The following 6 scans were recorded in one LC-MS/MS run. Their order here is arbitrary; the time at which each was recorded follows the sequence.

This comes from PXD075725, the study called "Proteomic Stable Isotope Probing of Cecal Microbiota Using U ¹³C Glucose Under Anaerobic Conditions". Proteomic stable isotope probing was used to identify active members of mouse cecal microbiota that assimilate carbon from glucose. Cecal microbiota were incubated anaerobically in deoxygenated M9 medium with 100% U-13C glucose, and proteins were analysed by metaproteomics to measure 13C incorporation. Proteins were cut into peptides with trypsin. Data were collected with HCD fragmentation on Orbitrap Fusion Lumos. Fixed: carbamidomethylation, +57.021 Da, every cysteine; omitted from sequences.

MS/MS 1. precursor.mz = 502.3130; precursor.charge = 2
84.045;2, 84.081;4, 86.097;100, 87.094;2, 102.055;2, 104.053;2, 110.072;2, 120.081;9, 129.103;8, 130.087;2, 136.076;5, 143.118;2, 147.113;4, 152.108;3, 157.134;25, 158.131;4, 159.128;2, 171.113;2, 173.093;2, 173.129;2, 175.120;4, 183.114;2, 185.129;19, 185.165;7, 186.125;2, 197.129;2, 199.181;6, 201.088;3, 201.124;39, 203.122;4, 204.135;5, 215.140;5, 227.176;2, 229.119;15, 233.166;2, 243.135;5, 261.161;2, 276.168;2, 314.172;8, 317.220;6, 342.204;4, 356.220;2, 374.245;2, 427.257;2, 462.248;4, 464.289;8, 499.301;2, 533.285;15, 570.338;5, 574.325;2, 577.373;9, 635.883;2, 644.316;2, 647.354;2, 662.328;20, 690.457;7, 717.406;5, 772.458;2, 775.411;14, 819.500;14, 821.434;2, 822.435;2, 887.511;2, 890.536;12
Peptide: IAEIIFLGK 99%
Identified fragments:
84.045;2 (E-H2O immonium), 84.081;4 (K-NH3 immonium), 86.097;100 (L/I immonium), 87.094;2 (n/a), 102.055;2 (E immonium), 104.053;2 (n/a), 110.072;2 (n/a), 120.081;9 (F immonium), 129.103;8 (y1-H2O), 130.087;2 (y1-NH3), 136.076;5 (n/a), 143.118;2 (internal LG-CO), 147.113;4 (y1), 152.108;3 (n/a), 157.134;25 (a2), 158.131;4 (n/a), 159.128;2 (n/a), 171.113;2 (internal LG), 173.093;2 (internal AE-CO), 173.129;2 (n/a), 175.120;4 (n/a), 183.114;2 (n/a), 185.129;19 (b2), 185.165;7 (n/a), 186.125;2 (y2-H2O), 197.129;2 (n/a), 199.181;6 (internal II-CO), 201.088;3 (internal AE), 201.124;39 (n/a), 203.122;4 (n/a), 204.135;5 (y2), 215.140;5 (internal EI-CO), 227.176;2 (internal II), 229.119;15 (n/a), 233.166;2 (internal IF-CO), 243.135;5 (internal EI), 261.161;2 (internal IF), 276.168;2 (n/a), 314.172;8 (b3), 317.220;6 (y3), 342.204;4 (n/a), 356.220;2 (internal EII), 374.245;2 (internal IIF), 427.257;2 (b4), 462.248;4 (n/a), 464.289;8 (y4), 499.301;2 (n/a), 533.285;15 (n/a), 570.338;5 (n/a), 574.325;2 (n/a), 577.373;9 (y5), 635.883;2 (n/a), 644.316;2 (n/a), 647.354;2 (n/a), 662.328;20 (n/a), 690.457;7 (y6), 717.406;5 (n/a), 772.458;2 (n/a), 775.411;14 (n/a), 819.500;14 (y7), 821.434;2 (n/a), 822.435;2 (n/a), 887.511;2 (n/a), 890.536;12 (y8)
Probably co-isolated: DLLEAWTR (2+, m/z 502.26): y1 175.120 | b2 229.119 | y2 276.168 | b3 342.204 | y3 462.248 | y4 533.285 | y5 662.328 | y6 775.411
Elution time: 56.1 minutes

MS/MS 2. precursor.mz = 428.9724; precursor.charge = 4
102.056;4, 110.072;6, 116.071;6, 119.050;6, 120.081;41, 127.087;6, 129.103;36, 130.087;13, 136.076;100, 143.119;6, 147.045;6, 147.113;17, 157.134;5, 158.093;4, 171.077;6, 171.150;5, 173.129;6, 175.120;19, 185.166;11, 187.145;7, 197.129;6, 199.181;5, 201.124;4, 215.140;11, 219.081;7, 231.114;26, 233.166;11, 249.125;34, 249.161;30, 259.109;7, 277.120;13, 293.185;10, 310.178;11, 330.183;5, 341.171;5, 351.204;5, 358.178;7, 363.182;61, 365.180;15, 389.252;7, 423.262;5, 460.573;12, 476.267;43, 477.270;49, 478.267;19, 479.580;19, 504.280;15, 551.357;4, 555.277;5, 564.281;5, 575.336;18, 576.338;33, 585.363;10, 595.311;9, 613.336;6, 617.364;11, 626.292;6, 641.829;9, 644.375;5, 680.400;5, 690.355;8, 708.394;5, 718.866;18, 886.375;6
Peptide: YLGPARDEMEKLYK 99%
Identified fragments:
102.056;4 (E immonium), 110.072;6 (n/a), 116.071;6 (n/a), 119.050;6 (n/a), 120.081;41 (n/a), 127.087;6 (n/a), 129.103;36 (y1-H2O), 130.087;13 (y1-NH3), 136.076;100 (Y immonium), 143.119;6 (n/a), 147.045;6 (n/a), 147.113;17 (y1), 157.134;5 (n/a), 158.093;4 (n/a), 171.077;6 (n/a), 171.150;5 (n/a), 173.129;6 (n/a), 175.120;19 (n/a), 185.166;11 (n/a), 187.145;7 (n/a), 197.129;6 (n/a), 199.181;5 (n/a), 201.124;4 (n/a), 215.140;11 (n/a), 219.081;7 (n/a), 231.114;26 (n/a), 233.166;11 (n/a), 249.125;34 (n/a), 249.161;30 (a2), 259.109;7 (n/a), 277.120;13 (n/a), 293.185;10 (n/a), 310.178;11 (y2), 330.183;5 (n/a), 341.171;5 (n/a), 351.204;5 (n/a), 358.178;7 (n/a), 363.182;61 (n/a), 365.180;15 (n/a), 389.252;7 (n/a), 423.262;5 (y3), 460.573;12 (y11^3), 476.267;43 (n/a), 477.270;49 (n/a), 478.267;19 (n/a), 479.580;19 (y12^3), 504.280;15 (n/a), 551.357;4 (y4), 555.277;5 (n/a), 564.281;5 (n/a), 575.336;18 (n/a), 576.338;33 (n/a), 585.363;10 (n/a), 595.311;9 (n/a), 613.336;6 (n/a), 617.364;11 (n/a), 626.292;6 (n/a), 641.829;9 (y10^2), 644.375;5 (n/a), 680.400;5 (y5), 690.355;8 (y11^2), 708.394;5 (n/a), 718.866;18 (y12^2), 886.375;6 (n/a)
Elution time: 33.8 minutes

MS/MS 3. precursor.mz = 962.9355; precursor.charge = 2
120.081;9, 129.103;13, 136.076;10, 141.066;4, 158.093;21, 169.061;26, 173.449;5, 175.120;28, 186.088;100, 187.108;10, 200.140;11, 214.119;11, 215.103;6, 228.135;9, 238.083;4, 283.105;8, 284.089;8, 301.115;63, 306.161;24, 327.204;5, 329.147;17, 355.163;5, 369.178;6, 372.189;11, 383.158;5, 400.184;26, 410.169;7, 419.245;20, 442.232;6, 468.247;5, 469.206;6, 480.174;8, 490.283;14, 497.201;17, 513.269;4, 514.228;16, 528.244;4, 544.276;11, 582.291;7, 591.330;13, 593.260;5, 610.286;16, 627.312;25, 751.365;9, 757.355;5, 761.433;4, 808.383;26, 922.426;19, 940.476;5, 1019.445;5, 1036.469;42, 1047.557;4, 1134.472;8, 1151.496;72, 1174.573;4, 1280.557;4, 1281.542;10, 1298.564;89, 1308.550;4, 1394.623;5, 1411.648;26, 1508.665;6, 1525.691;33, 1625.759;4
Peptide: NADVNLFDNNGCTALMR 99%
Identified fragments:
120.081;9 (F immonium), 129.103;13 (n/a), 136.076;10 (n/a), 141.066;4 (n/a), 158.093;21 (a2), 169.061;26 (b2-NH3), 173.449;5 (n/a), 175.120;28 (y1), 186.088;100 (b2), 187.108;10 (internal DV-CO), 200.140;11 (internal NL-CO), 214.119;11 (internal VN), 215.103;6 (internal DV), 228.135;9 (internal NL), 238.083;4 (n/a), 283.105;8 (b3-H2O), 284.089;8 (b3-NH3), 301.115;63 (b3), 306.161;24 (y2), 327.204;5 (internal VNL), 329.147;17 (internal DVN), 355.163;5 (n/a), 369.178;6 (n/a), 372.189;11 (a4), 383.158;5 (b4-NH3), 400.184;26 (b4), 410.169;7 (n/a), 419.245;20 (y3), 442.232;6 (internal DVNL), 468.247;5 (n/a), 469.206;6 (n/a), 480.174;8 (n/a), 490.283;14 (y4), 497.201;17 (b5-NH3), 513.269;4 (n/a), 514.228;16 (b5), 528.244;4 (n/a), 544.276;11 (n/a), 582.291;7 (n/a), 591.330;13 (y5), 593.260;5 (n/a), 610.286;16 (b6-NH3), 627.312;25 (b6), 751.365;9 (y6), 757.355;5 (b7-NH3), 761.433;4 (n/a), 808.383;26 (y7), 922.426;19 (y8), 940.476;5 (n/a), 1019.445;5 (y9-NH3), 1036.469;42 (y9), 1047.557;4 (n/a), 1134.472;8 (y10-NH3), 1151.496;72 (y10), 1174.573;4 (n/a), 1280.557;4 (y11-H2O), 1281.542;10 (y11-NH3), 1298.564;89 (y11), 1308.550;4 (n/a), 1394.623;5 (y12-NH3), 1411.648;26 (y12), 1508.665;6 (y13-NH3), 1525.691;33 (y13), 1625.759;4 (n/a)
Elution time: 56.2 minutes

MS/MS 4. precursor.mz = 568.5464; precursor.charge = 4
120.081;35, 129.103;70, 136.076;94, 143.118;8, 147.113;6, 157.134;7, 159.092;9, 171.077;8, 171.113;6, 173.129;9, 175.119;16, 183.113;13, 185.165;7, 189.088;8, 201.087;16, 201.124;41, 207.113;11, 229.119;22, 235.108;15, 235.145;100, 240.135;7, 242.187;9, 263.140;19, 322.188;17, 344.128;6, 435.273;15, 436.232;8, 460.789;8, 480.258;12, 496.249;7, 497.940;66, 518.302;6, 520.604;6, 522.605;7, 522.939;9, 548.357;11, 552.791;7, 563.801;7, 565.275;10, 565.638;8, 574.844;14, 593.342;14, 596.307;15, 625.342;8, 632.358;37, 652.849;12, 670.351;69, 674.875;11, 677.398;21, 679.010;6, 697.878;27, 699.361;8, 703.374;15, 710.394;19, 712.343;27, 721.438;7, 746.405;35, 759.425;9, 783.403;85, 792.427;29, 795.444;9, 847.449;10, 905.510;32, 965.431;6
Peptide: YVSDIKPAAAEEFEKLFASR 99%
Identified fragments:
120.081;35 (F immonium), 129.103;70 (n/a), 136.076;94 (Y immonium), 143.118;8 (n/a), 147.113;6 (n/a), 157.134;7 (n/a), 159.092;9 (n/a), 171.077;8 (n/a), 171.113;6 (n/a), 173.129;9 (n/a), 175.119;16 (y1), 183.113;13 (n/a), 185.165;7 (n/a), 189.088;8 (n/a), 201.087;16 (n/a), 201.124;41 (n/a), 207.113;11 (n/a), 229.119;22 (n/a), 235.108;15 (n/a), 235.145;100 (a2), 240.135;7 (internal PAA), 242.187;9 (n/a), 263.140;19 (b2), 322.188;17 (n/a), 344.128;6 (n/a), 435.273;15 (n/a), 436.232;8 (n/a), 460.789;8 (n/a), 480.258;12 (y4), 496.249;7 (n/a), 497.940;66 (n/a), 518.302;6 (internal FEKL), 520.604;6 (n/a), 522.605;7 (y14^3), 522.939;9 (y14^3 13C), 548.357;11 (n/a), 552.791;7 (n/a), 563.801;7 (y9^2), 565.275;10 (n/a), 565.638;8 (n/a), 574.844;14 (n/a), 593.342;14 (y5), 596.307;15 (n/a), 625.342;8 (n/a), 632.358;37 (n/a), 652.849;12 (n/a), 670.351;69 (y18^3), 674.875;11 (n/a), 677.398;21 (n/a), 679.010;6 (n/a), 697.878;27 (n/a), 699.361;8 (y12^2), 703.374;15 (y19^3), 710.394;19 (n/a), 712.343;27 (n/a), 721.438;7 (y6), 746.405;35 (n/a), 759.425;9 (n/a), 783.403;85 (y14^2), 792.427;29 (n/a), 795.444;9 (n/a), 847.449;10 (y15^2), 905.510;32 (n/a), 965.431;6 (n/a)
Elution time: 69.6 minutes

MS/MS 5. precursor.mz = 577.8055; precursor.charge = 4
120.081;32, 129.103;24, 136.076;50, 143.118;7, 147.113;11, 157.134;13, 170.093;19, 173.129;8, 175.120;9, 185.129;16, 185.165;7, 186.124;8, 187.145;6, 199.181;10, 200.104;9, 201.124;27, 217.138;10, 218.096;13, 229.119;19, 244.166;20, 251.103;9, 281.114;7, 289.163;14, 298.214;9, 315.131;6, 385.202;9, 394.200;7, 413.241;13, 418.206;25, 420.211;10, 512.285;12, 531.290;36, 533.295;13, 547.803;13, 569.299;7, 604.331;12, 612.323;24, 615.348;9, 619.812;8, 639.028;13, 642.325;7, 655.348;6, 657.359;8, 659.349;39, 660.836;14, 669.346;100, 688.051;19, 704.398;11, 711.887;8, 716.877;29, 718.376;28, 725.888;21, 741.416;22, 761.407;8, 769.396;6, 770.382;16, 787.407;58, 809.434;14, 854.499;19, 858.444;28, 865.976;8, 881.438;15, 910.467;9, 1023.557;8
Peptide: RPDKDAQLVAENIAQQLENR 99%
Identified fragments:
120.081;32 (n/a), 129.103;24 (n/a), 136.076;50 (n/a), 143.118;7 (n/a), 147.113;11 (n/a), 157.134;13 (internal IA-CO), 170.093;19 (n/a), 173.129;8 (n/a), 175.120;9 (y1), 185.129;16 (internal IA), 185.165;7 (n/a), 186.124;8 (n/a), 187.145;6 (n/a), 199.181;10 (n/a), 200.104;9 (internal AQ), 201.124;27 (n/a), 217.138;10 (n/a), 218.096;13 (n/a), 229.119;19 (n/a), 244.166;20 (n/a), 251.103;9 (n/a), 281.114;7 (n/a), 289.163;14 (y2), 298.214;9 (n/a), 315.131;6 (internal DAQ), 385.202;9 (y6-H2O^2), 394.200;7 (n/a), 413.241;13 (internal LVAE), 418.206;25 (y3), 420.211;10 (n/a), 512.285;12 (b9^2), 531.290;36 (y4), 533.295;13 (n/a), 547.803;13 (b10^2), 569.299;7 (n/a), 604.331;12 (n/a), 612.323;24 (b11^2), 615.348;9 (n/a), 619.812;8 (n/a), 639.028;13 (n/a), 642.325;7 (y5-NH3), 655.348;6 (n/a), 657.359;8 (n/a), 659.349;39 (y5), 660.836;14 (b12-NH3^2), 669.346;100 (b12^2), 688.051;19 (n/a), 704.398;11 (n/a), 711.887;8 (n/a), 716.877;29 (b13-H2O^2), 718.376;28 (n/a), 725.888;21 (b13^2), 741.416;22 (n/a), 761.407;8 (b14^2), 769.396;6 (y6-H2O), 770.382;16 (y6-NH3), 787.407;58 (y6), 809.434;14 (n/a), 854.499;19 (n/a), 858.444;28 (y7), 865.976;8 (n/a), 881.438;15 (n/a), 910.467;9 (n/a), 1023.557;8 (b9)
Elution time: 58.3 minutes

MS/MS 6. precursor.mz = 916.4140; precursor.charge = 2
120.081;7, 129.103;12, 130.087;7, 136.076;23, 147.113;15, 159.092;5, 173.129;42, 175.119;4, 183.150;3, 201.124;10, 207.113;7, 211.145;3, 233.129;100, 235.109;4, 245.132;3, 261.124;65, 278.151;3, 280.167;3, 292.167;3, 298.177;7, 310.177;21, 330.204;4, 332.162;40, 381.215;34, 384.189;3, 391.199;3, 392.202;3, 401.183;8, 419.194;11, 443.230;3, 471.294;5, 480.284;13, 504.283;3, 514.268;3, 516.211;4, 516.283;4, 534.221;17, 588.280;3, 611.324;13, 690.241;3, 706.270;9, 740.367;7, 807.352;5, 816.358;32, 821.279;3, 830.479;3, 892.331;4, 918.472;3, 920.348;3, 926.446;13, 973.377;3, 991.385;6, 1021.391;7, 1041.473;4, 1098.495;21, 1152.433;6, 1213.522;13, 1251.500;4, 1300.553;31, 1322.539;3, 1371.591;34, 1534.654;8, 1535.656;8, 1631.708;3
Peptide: SLPYASDGDWEMVAYK 99%
Identified fragments:
120.081;7 (n/a), 129.103;12 (y1-H2O), 130.087;7 (y1-NH3), 136.076;23 (Y immonium), 147.113;15 (y1), 159.092;5 (W immonium), 173.129;42 (a2), 175.119;4 (n/a), 183.150;3 (internal LP-CO), 201.124;10 (b2), 207.113;7 (internal YA-CO), 211.145;3 (internal LP), 233.129;100 (internal PY-CO), 235.109;4 (internal YA), 245.132;3 (n/a), 261.124;65 (internal PY), 278.151;3 (n/a), 280.167;3 (b3-H2O), 292.167;3 (y2-H2O), 298.177;7 (b3), 310.177;21 (y2), 330.204;4 (n/a), 332.162;40 (internal PYA), 381.215;34 (y3), 384.189;3 (n/a), 391.199;3 (n/a), 392.202;3 (n/a), 401.183;8 (n/a), 419.194;11 (internal PYAS), 443.230;3 (b4-H2O), 471.294;5 (n/a), 480.284;13 (y4), 504.283;3 (n/a), 514.268;3 (b5-H2O), 516.211;4 (n/a), 516.283;4 (n/a), 534.221;17 (internal PYASD), 588.280;3 (n/a), 611.324;13 (y5), 690.241;3 (n/a), 706.270;9 (n/a), 740.367;7 (y6), 807.352;5 (y14-H2O^2), 816.358;32 (y14^2), 821.279;3 (n/a), 830.479;3 (n/a), 892.331;4 (n/a), 918.472;3 (n/a), 920.348;3 (n/a), 926.446;13 (y7), 973.377;3 (n/a), 991.385;6 (n/a), 1021.391;7 (n/a), 1041.473;4 (y8), 1098.495;21 (y9), 1152.433;6 (n/a), 1213.522;13 (y10), 1251.500;4 (n/a), 1300.553;31 (y11), 1322.539;3 (n/a), 1371.591;34 (y12), 1534.654;8 (y13), 1535.656;8 (y13 13C), 1631.708;3 (y14)
Elution time: 62.4 minutes